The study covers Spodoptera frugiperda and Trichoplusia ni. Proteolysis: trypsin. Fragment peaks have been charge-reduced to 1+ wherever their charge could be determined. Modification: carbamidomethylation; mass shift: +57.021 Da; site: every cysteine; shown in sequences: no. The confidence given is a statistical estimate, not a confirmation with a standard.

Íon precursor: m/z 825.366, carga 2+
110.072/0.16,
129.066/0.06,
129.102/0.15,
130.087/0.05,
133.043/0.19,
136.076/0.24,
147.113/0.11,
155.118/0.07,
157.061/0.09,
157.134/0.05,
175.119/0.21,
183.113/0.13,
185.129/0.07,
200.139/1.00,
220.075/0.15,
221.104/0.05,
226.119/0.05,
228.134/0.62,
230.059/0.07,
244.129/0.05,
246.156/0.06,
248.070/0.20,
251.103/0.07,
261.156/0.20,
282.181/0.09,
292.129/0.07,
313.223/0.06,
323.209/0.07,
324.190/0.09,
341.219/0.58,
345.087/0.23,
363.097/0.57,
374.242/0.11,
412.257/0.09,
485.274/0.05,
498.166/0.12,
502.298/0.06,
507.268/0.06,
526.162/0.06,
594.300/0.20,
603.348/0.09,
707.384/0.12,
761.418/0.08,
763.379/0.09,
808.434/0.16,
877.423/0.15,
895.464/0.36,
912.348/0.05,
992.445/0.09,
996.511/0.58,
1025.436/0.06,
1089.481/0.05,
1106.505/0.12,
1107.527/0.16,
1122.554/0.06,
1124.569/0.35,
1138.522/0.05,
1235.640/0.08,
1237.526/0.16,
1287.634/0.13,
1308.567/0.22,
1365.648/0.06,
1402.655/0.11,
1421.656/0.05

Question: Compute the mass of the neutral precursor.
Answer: Computed: 1648.717 Da. Method: (m/z − 1.00728) × 2.

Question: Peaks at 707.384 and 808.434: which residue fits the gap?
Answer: The gap comes to 101.050. The residue that fits is threonine (T), residue mass 101.048.

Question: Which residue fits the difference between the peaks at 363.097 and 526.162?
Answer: Peak-to-peak difference 163.065; matches tyrosine (Y), residue mass 163.063.

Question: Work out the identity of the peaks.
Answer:
y1 +R: 175.119
y2 +A: 246.156
y4 +NF: 507.268
y5 +S: 594.300
y6 +L: 707.384
y7 +T: 808.434
y8 +S: 895.464
y9 +T: 996.511
y10 +Q: 1124.569
y11 +Y: 1287.634
y12 +D: 1402.655
b2 +CS: 248.070
b3 +D: 363.097
b4 +Y: 526.162
b2-H2O: 230.059
b3-H2O: 345.087
a1: 133.043
a2: 220.075
a4: 498.166
int YQ: 292.129
imm(Y): 136.076

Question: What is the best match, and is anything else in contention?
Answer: CSDYQTSTLSNFAR, 99%

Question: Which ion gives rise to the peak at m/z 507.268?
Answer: Ion: y4. m/z: 507.268. Corresponds to the last 4 residues (NFAR), charge 1+.